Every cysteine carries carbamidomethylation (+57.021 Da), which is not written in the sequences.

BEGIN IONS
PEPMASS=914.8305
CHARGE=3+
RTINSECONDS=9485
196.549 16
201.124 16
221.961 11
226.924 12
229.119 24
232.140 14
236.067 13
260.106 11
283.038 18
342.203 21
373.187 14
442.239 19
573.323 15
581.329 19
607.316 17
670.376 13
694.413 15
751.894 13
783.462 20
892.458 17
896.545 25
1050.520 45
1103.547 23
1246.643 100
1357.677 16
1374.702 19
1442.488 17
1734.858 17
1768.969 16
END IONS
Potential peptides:
#1 ISLADLVAIVEIMQPVGTGLDVFEGR, 90%
Mods: none; Calculated monoisotopic mass: 2741.4674 Da; Error: +0.8 ppm; Share of listed intensity explained: 60%; Protein: glutathione transferase (gstt1a, A0A671X715); Protein positions: 203-228; Taxon: Sparus aurata; Measured neutral mass: 2741.470 Da; Order not fixed by the main ion series: I1-S2, L3-A8, V10-M13, P15-V16, G17-T18, G19-D21, V22-E24, G25-R26
Peak annotations:
m/z 201.124: b2
m/z 229.119: DL internal
m/z 232.140: y2
m/z 260.106: MQ internal
m/z 342.203: IVE internal
m/z 607.316: y5
m/z 694.413: b7-H2O
m/z 783.462: b8
m/z 892.458: y8
m/z 896.545: b9
m/z 1050.520: y10
m/z 1246.643: y12
m/z 1357.677: y13-NH3
m/z 1374.702: y13

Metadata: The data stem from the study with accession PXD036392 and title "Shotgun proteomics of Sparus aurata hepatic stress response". The biological material was derived from Sparus aurata. The protein sample was treated with trypsin for digestion. Tandem mass spectra were obtained on Q Exactive.